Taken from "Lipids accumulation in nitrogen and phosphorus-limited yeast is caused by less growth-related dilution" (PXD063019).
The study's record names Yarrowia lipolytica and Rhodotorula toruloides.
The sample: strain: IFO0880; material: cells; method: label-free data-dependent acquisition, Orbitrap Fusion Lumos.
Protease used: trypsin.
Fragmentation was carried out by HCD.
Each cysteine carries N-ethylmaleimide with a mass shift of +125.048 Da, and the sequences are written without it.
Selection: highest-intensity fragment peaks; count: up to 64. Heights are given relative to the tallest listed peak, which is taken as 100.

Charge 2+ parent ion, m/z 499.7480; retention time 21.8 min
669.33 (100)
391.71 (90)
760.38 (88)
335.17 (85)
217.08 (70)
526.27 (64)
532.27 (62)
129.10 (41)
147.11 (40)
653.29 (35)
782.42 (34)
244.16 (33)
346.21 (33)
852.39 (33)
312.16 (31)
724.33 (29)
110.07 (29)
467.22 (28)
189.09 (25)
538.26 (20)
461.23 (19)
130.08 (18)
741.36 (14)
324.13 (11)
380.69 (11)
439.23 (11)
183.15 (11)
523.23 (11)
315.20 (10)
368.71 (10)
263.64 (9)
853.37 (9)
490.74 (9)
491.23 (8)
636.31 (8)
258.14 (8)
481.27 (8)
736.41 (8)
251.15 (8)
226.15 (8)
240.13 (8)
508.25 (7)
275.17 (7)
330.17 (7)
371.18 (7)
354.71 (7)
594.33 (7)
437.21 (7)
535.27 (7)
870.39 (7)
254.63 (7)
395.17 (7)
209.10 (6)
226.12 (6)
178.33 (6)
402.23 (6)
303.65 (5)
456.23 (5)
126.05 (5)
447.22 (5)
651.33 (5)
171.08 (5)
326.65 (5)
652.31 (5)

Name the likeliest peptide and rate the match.
SEIHADAQK, probability 99%

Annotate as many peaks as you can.
147.11 y_1; 275.17 y_2; 346.21 y_3; 461.23 y_4; 532.27 y_5; 669.33 y_6; 335.17 y_6++; 782.42 y_7; 391.71 y_7++; 456.23 y_8++; 217.08 b_2; 330.17 b_3; 467.22 b_4; 538.26 b_5; 653.29 b_6; 724.33 b_7; 852.39 b_8; 129.10 y_1-H2O; 130.08 y_1-NH3; 258.14 y_2-NH3; 651.33 y_6-H2O; 652.31 y_6-NH3; 326.65 y_6-NH3++; 447.22 y_8-H2O++; 189.09 a_2; 439.23 a_4; 490.74 parent-H2O++; 491.23 parent-NH3++; 209.10 int(HA); 251.15 int(IH); 324.13 int(HAD); 395.17 int(HADA); 437.21 int(IHAD); 110.07 imm H

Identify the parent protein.
RHTO0S14e01486g1_1 (RHTO0S_14e01486g, A0A061BBG3, Rhodotorula toruloides), residues 1451 to 1459; it is shared, with other genes numbering 3.

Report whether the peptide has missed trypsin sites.
No site was missed.

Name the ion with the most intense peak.
m/z 669.33: y_6, the last 6 residues (HADAQK), charge 1+.